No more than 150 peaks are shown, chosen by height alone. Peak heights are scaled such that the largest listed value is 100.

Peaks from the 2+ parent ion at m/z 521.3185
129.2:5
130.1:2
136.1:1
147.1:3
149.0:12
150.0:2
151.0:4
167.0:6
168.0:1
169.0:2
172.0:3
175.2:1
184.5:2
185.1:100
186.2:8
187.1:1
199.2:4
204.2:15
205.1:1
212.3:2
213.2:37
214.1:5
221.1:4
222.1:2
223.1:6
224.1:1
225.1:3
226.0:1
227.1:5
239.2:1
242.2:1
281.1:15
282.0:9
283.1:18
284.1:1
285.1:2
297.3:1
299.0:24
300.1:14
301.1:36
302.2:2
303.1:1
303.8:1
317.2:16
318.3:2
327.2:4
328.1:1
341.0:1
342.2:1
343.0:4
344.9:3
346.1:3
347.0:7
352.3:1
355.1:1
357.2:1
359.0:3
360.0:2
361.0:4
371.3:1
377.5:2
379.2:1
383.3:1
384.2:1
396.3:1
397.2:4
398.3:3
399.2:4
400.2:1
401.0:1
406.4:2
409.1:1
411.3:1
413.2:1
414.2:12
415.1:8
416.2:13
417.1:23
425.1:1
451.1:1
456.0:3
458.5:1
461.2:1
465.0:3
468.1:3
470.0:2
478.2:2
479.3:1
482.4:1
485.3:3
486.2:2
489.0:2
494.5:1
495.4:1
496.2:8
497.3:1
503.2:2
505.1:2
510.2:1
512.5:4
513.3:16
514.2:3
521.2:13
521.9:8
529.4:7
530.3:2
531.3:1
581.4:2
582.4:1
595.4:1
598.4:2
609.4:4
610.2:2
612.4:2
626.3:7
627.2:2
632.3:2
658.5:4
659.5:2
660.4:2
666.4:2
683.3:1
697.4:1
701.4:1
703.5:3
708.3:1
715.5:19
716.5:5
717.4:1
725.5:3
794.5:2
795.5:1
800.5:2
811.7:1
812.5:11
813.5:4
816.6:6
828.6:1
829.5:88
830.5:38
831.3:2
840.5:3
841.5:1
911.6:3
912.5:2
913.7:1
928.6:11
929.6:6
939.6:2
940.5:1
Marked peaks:
mz,ion
147.1,y1 +K
204.2,y2 +G
317.2,y3 +I
416.2,y4 +V
529.4,y5 +L
658.5,y6 +E
715.5,y7 +G
829.5,y8 +N
928.6,y9 +V
213.2,b2 +LV
327.2,b3 +N
513.3,b5 +GE
626.3,b6 +L
725.5,b7 +V
129.2,y1-H2O
812.5,y8-NH3
911.6,y9-NH3
496.2,b5-NH3
609.4,b6-NH3
185.1,a2
485.3,a5
497.3,b5-NH3 iso1
514.2,b5 iso1
530.3,y5 iso1
610.2,b6-NH3 iso1
627.2,b6 iso1
659.5,y6 iso1
716.5,y7 iso1
813.5,y8-NH3 iso1
830.5,y8 iso1
929.6,y9 iso1
Suggested sequence: LVNGELVIGK (very high, 99%)
Formula: C47H84N12O14
Calculated mass: 1040.6230 Da
Precursor mass error: -0.5 ppm
Intensity explained: 51%
Protein match: Uncharacterized protein (DVU_1434, Q72C50)
Taxon: Nitratidesulfovibrio vulgaris
Neutral mass: 1040.622 Da
Order not shown by the fragments: none

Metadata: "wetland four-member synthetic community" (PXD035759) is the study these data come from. Recorded for this sample: organism: Ruminiclostridium cellulolyticum + Desulfovibrio vulgaris + Methanospirillum hungatei + Methanosaeta concilii; strain: H10 + Hildenborough + JF-1 + GP6; material: cells (quad-culture cell pellet); medium: modified VM medium with 10 g/L cellulose. Enzymatic digestion was performed using trypsin. Which instrument and fragmentation? LTQ Orbitrap Elite and HCD. Fragment tolerance: 0.5 m/z.